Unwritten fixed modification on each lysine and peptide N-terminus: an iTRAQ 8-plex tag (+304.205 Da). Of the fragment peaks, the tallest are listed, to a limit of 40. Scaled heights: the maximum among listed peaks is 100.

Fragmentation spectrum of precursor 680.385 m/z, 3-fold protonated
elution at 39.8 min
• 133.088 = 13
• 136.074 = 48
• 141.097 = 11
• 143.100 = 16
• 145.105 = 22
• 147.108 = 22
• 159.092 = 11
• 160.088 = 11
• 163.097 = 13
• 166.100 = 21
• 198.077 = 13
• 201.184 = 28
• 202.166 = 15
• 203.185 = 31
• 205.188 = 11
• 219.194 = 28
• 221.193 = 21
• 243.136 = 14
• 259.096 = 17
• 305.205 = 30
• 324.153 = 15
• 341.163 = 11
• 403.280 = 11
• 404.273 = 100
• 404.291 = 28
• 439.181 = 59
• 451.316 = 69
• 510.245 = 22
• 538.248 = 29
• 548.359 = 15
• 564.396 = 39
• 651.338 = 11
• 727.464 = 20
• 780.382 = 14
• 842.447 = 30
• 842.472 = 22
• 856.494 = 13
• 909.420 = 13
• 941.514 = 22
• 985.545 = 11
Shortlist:
1. VPPEDVIEEYLK, probability 0.99
Modified residues: only the fixed ones | Formula: C80[13C]14H151N19[15N]2O28 | Intensity explained: 48% | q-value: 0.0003 | Organism: Thermococcus eurythermalis | Observed mass: 2038.133 Da | Residues whose order the peaks leave open: P2-D5
Peaks accounted for:
y1 451.316
y2 564.396
y3 727.464
y4 856.494
y5 985.545
b1 404.273
b5 842.447
b6 941.514
int. PPE 324.153
int. PPED 439.181
int. PPEDV 538.248
Imm-Y 136.074

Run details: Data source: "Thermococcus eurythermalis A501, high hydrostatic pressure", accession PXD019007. organism=Thermococcus eurythermalis. Sample details: strain: A501; material: cells; medium: Thermococcales rich medium; genome: CP008887-CP008888. Proteolysis was carried out with trypsin. MS instrument: TripleTOF 5600.